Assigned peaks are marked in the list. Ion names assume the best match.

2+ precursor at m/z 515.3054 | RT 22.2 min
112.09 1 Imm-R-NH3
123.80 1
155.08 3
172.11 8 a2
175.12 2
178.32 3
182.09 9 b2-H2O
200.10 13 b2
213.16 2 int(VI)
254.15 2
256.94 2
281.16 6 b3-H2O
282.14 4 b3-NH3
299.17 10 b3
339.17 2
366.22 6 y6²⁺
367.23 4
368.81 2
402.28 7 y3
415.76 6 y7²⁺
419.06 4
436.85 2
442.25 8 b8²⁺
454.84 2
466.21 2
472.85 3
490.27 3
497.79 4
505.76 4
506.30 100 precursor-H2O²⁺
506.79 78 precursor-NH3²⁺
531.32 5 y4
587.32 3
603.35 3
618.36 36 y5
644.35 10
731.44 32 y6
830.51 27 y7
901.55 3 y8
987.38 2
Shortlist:
1) QAVISEVRK (confidence 0.99)
PTMs: none; Elemental formula: C44H80N14O14; Calculated mass: 1028.5978 Da; Mass error: -1.5 ppm; Backbone bonds with an ion: 7 of 8; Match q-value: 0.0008; Precursor neutral mass: 1028.596 Da

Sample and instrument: Organisms in this study: Yarrowia lipolytica and Rhodotorula toruloides. Digested with trypsin. Dissociation method: HCD.